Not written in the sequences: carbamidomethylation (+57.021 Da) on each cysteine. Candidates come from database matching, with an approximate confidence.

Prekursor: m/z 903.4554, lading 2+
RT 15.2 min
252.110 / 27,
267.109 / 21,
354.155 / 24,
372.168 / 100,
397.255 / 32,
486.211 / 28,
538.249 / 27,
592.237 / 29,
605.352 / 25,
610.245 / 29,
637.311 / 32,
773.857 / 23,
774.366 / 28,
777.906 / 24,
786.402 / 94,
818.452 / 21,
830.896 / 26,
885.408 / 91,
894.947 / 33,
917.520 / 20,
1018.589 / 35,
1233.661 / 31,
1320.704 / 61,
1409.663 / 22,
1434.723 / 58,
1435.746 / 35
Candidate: AYHNSSQTVVNHAHLK
How sure: 0.99
Modifications: none; Theoretical neutral mass: 1804.8969 Da; Bonds covered: 10 of 15; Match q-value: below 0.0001; From protein: T-complex protein 1 subunit alpha (100115577, A0A7M7G490); Location: 472-487; Protein's organism: Nasonia vitripennis; Order not shown by the fragments: A1-Y2, S6-Q7, V10-N11, H12-A13, L15-K16
Annotation:
252.110  int. HN
354.155  b3-H2O
372.168  b3
397.255  y3
486.211  b4
605.352  y5
773.857  b14^2
777.906  y14-NH3^2
786.402  y14^2
818.452  y7
894.947  precursor-NH3^2
917.520  y8
1018.589  y9
1233.661  y11
1320.704  y12
1409.663  b13
1434.723  y13

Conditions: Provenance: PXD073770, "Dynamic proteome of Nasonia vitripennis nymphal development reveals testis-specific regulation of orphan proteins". Sample species: Nasonia vitripennis. The protein sample was treated with trypsin for digestion. Acquisition instrument: Q Exactive HF.